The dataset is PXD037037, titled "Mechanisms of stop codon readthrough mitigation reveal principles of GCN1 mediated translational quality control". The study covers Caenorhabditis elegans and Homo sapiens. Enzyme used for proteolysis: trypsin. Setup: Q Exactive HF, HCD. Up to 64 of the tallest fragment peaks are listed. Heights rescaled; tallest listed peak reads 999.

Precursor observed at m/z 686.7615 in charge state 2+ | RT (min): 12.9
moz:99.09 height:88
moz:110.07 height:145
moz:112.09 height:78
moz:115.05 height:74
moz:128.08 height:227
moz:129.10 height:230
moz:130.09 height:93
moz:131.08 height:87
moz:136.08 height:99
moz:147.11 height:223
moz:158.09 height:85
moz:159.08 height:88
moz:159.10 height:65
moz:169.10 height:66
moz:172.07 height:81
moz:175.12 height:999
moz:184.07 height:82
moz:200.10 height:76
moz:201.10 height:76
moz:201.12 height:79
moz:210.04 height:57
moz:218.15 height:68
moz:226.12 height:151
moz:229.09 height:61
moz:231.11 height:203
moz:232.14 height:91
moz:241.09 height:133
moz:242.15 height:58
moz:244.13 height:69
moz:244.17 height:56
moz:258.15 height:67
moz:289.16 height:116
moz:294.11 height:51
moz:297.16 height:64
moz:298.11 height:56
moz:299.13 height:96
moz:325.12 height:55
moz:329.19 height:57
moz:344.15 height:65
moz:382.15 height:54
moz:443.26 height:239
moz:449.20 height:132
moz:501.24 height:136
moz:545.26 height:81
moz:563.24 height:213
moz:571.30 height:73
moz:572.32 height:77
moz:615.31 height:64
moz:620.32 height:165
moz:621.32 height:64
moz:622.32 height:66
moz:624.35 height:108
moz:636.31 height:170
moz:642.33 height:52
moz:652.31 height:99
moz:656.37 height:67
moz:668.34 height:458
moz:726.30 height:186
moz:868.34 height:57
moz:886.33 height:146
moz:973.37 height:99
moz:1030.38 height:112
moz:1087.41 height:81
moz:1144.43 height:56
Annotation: 175.12 is y1+; 563.24 is y5+; 726.30 is y6+; 886.33 is y7+; 449.20 is y4+; 289.16 is y3+; 1030.38 is y9+; 136.08 is immonium Y; 973.37 is y8+; 232.14 is y2+; 158.09 is y1-NH3+; 1087.41 is y10+; 172.07 is b3+; 112.09 is immonium R-NH3; 201.10 is a4+; 115.05 is b2+; 229.09 is b4+; 1144.43 is y11+; 325.12 is b6-H2O+; 382.15 is b7-H2O+
Potential peptides:
1) GGGGGGGSC(cam)YNC(cam)GGR: very strong
Elemental formula: C50H77N21O21S2
Theoretical neutral mass: 1371.5044 Da
Error: +2.9 ppm
Share of listed intensity explained: 38%
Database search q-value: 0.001
From protein: CCHC-type domain-containing protein (CELE_K08D12.3, Q966I7)
Protein positions: 61-75
Measured neutral mass: 1371.508 Da
Order taken from the database: none